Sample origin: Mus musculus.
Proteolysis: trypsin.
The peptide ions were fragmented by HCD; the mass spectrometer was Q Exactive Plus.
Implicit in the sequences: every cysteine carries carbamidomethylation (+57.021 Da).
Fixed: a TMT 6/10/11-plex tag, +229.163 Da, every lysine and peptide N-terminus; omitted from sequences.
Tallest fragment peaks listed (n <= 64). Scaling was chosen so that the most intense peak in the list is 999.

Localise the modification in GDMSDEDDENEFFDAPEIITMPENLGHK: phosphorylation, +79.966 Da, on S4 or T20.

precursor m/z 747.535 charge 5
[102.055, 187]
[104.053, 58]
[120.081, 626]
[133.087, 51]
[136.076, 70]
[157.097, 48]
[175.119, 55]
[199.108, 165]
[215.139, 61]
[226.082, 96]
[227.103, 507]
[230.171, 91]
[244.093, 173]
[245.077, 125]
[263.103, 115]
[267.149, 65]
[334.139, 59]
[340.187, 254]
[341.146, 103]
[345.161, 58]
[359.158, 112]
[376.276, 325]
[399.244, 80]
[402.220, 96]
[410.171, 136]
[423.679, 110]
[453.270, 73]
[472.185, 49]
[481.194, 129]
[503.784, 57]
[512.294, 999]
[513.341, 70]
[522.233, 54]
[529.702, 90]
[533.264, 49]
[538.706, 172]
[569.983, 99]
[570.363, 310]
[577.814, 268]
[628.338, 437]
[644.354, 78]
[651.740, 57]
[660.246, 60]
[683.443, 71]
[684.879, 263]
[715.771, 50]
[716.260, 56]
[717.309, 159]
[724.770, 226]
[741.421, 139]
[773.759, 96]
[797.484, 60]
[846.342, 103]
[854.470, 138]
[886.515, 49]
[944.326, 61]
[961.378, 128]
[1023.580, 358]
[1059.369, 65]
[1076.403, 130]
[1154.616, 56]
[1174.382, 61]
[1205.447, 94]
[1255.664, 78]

Answer: S4 (GDMS[Phospho]DEDDENEFFDAPEIITMPENLGHK). S4 accounts for y9^2+ at 628.338, y10^2+ at 684.879 and y11^2+ at 741.421, which T20 cannot do.

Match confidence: 99%
Fragment ions: 512.294 (y7^2+) | 120.081 (immonium F) | 227.103 (internal PE) | 628.338 (y9^2+) | 1023.580 (y7) | 376.276 (y1) | 570.363 (y3) | 577.814 (y8^2+) | 684.879 (y10^2+) | 340.187 (internal PEI) | 102.055 (immonium E) | 244.093 (internal EN) | 199.108 (internal PE-28) | 717.309 (b5-98) | 741.421 (y11^2+) | 854.470 (y13^2+) | 410.171 (internal FFD) | 1076.403 (b8-98) | 961.378 (b7-98) | 245.077 (internal DE) | 263.103 (internal FD) | 341.146 (internal PEN) | 569.983 (y13^3+) | 402.220 (b2) | 226.082 (internal EN-18) | 1205.447 (b9-98) | 230.171 (whole tag) | 399.244 (y5^2+) | 1255.664 (y9) | 453.270 (internal PEII) | 683.443 (y4) | 215.139 (internal IT) | 944.326 (b6) | 1174.382 (b8) | 797.484 (y5) | 334.139 (internal FDA) | 104.053 (immonium M) | 503.784 (y7-17^2+) | 1154.616 (y8) | 533.264 (b3) | 472.185 (internal MPEN)